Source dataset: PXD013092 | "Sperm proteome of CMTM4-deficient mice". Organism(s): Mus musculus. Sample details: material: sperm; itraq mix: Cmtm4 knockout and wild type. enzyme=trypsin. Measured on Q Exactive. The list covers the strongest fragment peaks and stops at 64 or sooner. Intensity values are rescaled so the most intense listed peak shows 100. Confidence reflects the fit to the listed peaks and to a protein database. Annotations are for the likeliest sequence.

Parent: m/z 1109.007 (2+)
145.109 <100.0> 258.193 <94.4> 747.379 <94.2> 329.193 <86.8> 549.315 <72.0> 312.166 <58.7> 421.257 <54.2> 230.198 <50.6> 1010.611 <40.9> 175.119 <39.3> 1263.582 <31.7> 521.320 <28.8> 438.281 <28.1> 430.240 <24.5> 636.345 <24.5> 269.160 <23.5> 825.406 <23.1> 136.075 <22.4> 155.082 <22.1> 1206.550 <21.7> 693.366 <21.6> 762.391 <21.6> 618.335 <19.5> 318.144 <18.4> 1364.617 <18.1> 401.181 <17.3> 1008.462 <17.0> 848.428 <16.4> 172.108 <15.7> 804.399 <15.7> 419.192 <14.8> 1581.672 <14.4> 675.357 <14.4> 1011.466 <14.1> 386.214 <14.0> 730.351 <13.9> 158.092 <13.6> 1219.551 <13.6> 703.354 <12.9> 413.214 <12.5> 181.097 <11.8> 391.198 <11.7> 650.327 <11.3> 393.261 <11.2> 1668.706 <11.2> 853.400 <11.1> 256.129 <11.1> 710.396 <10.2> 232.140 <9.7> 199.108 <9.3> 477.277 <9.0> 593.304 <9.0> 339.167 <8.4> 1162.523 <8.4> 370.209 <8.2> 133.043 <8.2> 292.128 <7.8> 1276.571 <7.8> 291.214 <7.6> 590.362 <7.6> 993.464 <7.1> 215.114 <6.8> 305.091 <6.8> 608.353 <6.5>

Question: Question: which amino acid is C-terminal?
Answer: Arginine (R)

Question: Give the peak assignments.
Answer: y1 (175.119) | y2 (232.140) | y3 (329.193) | y4 (430.240) | y5 (593.304) | y6 (650.327) | y7 (747.379) | y8 (848.428) | y9 (1008.462) | y11 (1206.550) | y12 (1263.582) | y13 (1364.617) | y15 (1581.672) | y16 (1668.706) | b1 (258.193) | b2 (421.257) | b3 (549.315) | b4 (636.345) | b5 (693.366) | b6 (853.400) | b8 (1011.466) | y1-NH3 (158.092) | y2-NH3 (215.114) | y3-NH3 (312.166) | y4-NH3 (413.214) | y7-NH3 (730.351) | b4-H2O (618.335) | b5-H2O (675.357) | b8-H2O (993.464) | a1 (230.198) | a2 (393.261) | a3 (521.320) | a4 (608.353) | a6 (825.406) | int GP (155.082) | int PT-H2O (181.097) | int PT (199.108) | int TGP (256.129) | int YQ (292.128) | int SGC(cam) (305.091) | int PGY (318.144) | int TPGY (419.192) | Imm-C(cam) (133.043) | Imm-Y (136.075) | tag ion (145.109)

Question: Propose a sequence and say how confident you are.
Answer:
1) (itraq4)-LYQSGC(cam)TGPTC(cam)TPGYTPGR | 99%